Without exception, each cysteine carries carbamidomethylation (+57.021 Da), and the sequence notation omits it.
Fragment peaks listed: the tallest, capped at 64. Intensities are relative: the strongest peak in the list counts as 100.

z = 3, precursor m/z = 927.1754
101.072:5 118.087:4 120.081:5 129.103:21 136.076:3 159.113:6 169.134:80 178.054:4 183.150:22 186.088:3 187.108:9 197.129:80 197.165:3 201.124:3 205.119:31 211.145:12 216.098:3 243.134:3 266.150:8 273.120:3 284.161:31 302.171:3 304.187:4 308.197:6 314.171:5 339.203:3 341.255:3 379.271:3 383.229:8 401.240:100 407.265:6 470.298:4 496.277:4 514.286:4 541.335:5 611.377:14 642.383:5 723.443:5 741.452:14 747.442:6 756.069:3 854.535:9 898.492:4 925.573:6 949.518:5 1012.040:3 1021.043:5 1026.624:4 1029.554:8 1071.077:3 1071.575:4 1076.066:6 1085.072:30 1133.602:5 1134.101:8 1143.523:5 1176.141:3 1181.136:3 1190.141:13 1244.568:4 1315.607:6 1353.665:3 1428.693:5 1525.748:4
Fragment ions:
y1+: 118.087
y2+: 205.119
y3+: 304.187
y4+: 401.240
y6+: 611.377
b3+: 341.255
b4+: 470.298
b5+: 541.335
b6+: 642.383
b7+: 741.452
b8+: 854.535
b9+: 925.573
b10+: 1026.624
b17++: 898.492
b20++: 1021.043
b21++: 1085.072
b22++: 1133.602
b23++: 1190.141
y2-H2O+: 187.108
y4-H2O+: 383.229
b2-NH3+: 211.145
b7-H2O+: 723.443
b20-H2O++: 1012.040
b21-H2O++: 1076.066
b23-H2O++: 1181.136
int(PV-CO): 169.134
int(GQ): 186.088
int(PV): 197.129
int(TV): 201.124
int(LE): 243.134
int(PVS-H2O): 266.150
int(SGQ): 273.120
int(PVS): 284.161
int(PLP): 308.197
int(LEA): 314.171
int(QPL): 339.203
int(PLPV): 407.265
immonium Q: 101.072
b22++ isotope: 1134.101
Matches: {"KVLEATVIATGPGRLCETSGQPLPVSV": "99%"}
PTMs: only the fixed ones
Chemical formula: C121H207N33O39S
Error: +3.4 ppm
Explained intensity: 79%
Bonds covered: 16 of 26
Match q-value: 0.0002
Observed mass: 2778.504 Da
Order taken from the database: K1-L3, G11-E17, T18-G20

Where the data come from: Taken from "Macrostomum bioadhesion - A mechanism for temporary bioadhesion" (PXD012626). The sample under study is from Macrostomum lignano. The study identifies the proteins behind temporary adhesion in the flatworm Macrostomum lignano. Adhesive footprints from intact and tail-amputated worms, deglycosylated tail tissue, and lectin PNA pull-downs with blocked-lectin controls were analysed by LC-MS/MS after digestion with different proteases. The sample: strain: DV1; material: tail tissue; extract: deglycosylated. Proteins were cut into peptides with Lys-N. Precursors were fragmented using HCD; instrument: Q Exactive.